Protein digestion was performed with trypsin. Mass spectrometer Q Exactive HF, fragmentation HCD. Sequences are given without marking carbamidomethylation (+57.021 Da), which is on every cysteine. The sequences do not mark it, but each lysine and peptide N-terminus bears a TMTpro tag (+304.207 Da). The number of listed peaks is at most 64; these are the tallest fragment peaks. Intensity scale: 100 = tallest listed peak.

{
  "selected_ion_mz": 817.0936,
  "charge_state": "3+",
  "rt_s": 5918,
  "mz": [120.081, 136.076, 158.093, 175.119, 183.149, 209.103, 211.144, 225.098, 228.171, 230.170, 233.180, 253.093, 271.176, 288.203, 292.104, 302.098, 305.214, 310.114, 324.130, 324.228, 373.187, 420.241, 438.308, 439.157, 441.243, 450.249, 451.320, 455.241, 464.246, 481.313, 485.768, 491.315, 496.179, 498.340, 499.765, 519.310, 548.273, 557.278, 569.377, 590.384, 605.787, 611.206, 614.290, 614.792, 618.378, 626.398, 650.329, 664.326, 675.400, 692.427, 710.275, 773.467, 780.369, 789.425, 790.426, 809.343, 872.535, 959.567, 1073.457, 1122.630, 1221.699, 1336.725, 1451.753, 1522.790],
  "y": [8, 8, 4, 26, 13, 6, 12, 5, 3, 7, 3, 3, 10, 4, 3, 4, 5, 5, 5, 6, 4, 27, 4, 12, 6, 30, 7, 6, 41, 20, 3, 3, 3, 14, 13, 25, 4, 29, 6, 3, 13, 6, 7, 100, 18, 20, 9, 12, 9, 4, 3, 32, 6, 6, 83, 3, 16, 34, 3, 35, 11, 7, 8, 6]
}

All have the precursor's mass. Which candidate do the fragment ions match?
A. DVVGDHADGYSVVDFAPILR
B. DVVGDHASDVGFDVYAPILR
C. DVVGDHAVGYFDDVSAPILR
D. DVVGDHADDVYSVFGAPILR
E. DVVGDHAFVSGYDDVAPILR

Candidate D, DVVGDHADDVYSVFGAPILR.

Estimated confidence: very strong, 99%
Labelled peaks: {"120.081": "imm(F)", "136.076": "imm(Y)", "158.093": "y1-NH3", "175.119": "y1", "183.149": "int PI-CO", "209.103": "int HA", "211.144": "int PI", "225.098": "int DH-CO", "253.093": "int DH", "271.176": "y2-NH3", "288.203": "y2", "302.098": "int ADD", "305.214": "tag ion", "310.114": "int GDH", "324.130": "int DHA", "324.228": "int PIL", "373.187": "int FGAP", "420.241": "b1", "439.157": "int DHAD", "455.241": "b6-H2O 2+", "464.246": "b6 2+", "481.313": "y4-NH3", "491.315": "a2", "498.340": "y4", "499.765": "b7 2+", "519.310": "b2", "548.273": "b8-H2O 2+", "557.278": "b8 2+", "569.377": "y5", "590.384": "a3", "605.787": "b9-H2O 2+", "614.792": "b9 2+", "618.378": "b3", "626.398": "y6", "664.326": "b10 2+", "675.400": "b4", "773.467": "y7", "780.369": "b12-H2O 2+", "790.426": "b5", "872.535": "y8", "959.567": "y9", "1122.630": "y10", "1221.699": "y11", "1336.725": "y12", "1451.753": "y13", "1522.790": "y14"}